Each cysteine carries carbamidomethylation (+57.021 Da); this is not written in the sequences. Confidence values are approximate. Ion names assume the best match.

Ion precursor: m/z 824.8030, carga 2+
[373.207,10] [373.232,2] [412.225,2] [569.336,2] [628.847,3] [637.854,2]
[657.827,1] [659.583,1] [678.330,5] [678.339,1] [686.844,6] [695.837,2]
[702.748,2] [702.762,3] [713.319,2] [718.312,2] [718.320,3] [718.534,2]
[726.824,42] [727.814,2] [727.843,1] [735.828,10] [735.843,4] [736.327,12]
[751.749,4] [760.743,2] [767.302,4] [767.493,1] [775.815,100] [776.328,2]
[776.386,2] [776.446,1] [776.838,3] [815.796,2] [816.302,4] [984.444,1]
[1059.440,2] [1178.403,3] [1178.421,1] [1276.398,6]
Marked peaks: y3 (373.207), y5 (569.336), b11-H3PO4^2 (702.762), y6-H2O (718.320), y6 (736.327), b11^2 (751.749), parent-H3PO4^2 (775.815), parent-H2O^2 (815.796), parent-NH3^2 (816.302), y8 (1059.440), b9-H3PO4 (1178.421), b9 (1276.398)
Call: S(ph)RS(ph)VS(ph)RS(ph)PVPEK (70%)
Measured neutral mass: 1647.591 Da

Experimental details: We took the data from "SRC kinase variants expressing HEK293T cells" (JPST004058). Species: Homo sapiens. Recorded for this sample: strain: HEK293T; material: cell lysate; extract: TiO2 phosphopeptide enrichment. The protease used was trypsin.